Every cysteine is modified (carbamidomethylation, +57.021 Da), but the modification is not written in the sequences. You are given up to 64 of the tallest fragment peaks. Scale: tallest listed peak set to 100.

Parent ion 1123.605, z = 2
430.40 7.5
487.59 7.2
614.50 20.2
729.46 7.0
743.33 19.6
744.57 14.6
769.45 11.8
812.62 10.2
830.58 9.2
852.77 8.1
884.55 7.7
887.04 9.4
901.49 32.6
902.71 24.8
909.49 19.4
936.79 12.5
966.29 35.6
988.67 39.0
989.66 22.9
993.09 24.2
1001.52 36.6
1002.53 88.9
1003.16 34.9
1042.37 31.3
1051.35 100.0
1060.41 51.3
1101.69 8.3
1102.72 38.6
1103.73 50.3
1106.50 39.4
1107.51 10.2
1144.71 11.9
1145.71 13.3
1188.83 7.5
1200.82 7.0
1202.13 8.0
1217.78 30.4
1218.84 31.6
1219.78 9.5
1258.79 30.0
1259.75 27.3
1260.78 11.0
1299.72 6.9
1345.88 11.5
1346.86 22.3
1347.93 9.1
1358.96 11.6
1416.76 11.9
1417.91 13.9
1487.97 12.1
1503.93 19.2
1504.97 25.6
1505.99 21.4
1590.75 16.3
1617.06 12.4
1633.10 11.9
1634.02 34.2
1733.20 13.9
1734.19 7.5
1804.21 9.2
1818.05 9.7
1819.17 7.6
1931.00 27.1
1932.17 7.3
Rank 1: KDSIAVESAKDNPYANLIAVK, 99%
Elemental formula: C99H164N26O33
Theoretical neutral mass: 2245.1954 Da
Share of listed intensity explained: 33%
Cleavages seen: 10 of 20
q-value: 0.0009
Organism: Staphylococcus aureus
Neutral mass: 2245.195 Da
Residues whose order the peaks leave open: K1-D2, S3-V6, P13-N16, I18-K21
Explained peaks:
y4: 430.40
b6: 614.50
b8-H2O: 812.62
b8: 830.58
b16^2: 852.77
b9-NH3: 884.55
b9: 901.49
y9: 988.67
y9+i: 989.66
y19^2: 1002.53
y10: 1102.72
b11: 1144.71
y11-NH3: 1200.82
y11: 1217.78
b12: 1258.79
b12+i: 1259.75
y12: 1345.88
y13: 1416.76
y14: 1503.93
y15: 1633.10

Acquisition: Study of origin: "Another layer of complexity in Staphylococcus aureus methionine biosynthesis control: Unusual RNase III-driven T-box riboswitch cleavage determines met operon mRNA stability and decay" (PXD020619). Organism(s): Staphylococcus aureus subsp. aureus str. Newman. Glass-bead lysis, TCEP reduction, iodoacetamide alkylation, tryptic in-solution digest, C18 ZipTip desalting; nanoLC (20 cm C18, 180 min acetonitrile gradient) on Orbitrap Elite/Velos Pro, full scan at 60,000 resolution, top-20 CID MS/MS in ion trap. Recorded for this sample: strain: Newman; material: cells; medium: chemically defined medium without methionine; treatment: methionine addition after methionine deprivation; dose: 10 mM methionine. Enzyme used for proteolysis: trypsin. Expect fragment mass errors of up to 0.5 m/z.